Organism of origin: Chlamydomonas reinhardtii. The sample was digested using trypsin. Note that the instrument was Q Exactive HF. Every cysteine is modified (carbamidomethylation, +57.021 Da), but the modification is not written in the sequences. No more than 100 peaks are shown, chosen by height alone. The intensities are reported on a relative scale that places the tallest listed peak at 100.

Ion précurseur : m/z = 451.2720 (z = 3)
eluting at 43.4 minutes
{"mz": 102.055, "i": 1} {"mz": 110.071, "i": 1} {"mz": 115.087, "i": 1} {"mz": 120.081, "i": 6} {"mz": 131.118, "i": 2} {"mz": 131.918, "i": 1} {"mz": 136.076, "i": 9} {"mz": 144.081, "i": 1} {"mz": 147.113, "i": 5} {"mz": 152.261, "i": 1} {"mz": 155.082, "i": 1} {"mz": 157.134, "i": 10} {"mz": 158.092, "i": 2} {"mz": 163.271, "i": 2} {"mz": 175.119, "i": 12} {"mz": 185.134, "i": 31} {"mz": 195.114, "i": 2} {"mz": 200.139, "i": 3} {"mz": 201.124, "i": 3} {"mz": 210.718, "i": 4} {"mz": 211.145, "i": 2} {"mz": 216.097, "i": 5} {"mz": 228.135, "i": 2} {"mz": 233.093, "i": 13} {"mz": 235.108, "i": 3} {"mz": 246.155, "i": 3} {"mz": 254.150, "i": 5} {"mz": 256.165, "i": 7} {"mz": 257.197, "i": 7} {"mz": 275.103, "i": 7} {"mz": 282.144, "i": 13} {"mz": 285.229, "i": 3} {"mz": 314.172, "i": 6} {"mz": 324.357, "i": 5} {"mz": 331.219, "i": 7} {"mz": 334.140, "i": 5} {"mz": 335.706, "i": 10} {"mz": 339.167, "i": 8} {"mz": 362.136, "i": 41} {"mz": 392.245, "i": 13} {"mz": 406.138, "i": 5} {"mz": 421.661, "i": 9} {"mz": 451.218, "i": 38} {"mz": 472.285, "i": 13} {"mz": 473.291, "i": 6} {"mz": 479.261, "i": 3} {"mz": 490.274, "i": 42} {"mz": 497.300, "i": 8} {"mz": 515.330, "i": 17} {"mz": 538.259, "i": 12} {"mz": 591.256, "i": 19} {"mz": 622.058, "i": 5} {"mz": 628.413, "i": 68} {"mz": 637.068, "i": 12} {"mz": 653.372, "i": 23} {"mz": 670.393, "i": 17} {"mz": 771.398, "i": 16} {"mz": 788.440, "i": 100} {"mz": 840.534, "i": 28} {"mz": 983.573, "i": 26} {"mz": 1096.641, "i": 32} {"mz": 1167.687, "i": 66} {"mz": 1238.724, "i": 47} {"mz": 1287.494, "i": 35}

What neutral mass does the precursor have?
It comes to 1350.794 Da, via (m/z − 1.00728) × 3.

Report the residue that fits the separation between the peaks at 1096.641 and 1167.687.
The match is alanine (A): gap 71.046, residue mass 71.037.

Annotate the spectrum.
y1 +R 175.119, y2 +R 331.219, y5 +PLE 670.393, y5^2 335.706, y6^2 +L 392.245, y8 +AE 983.573, y9 +L 1096.641, y10 +A 1167.687, y11 +A 1238.724, b3 +LAA 256.165, y1-NH3 158.092, y5-NH3 653.372, a2 157.134, int LAE 314.172, immonium E 102.055

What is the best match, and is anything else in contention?
LAALAELPLERR 0.99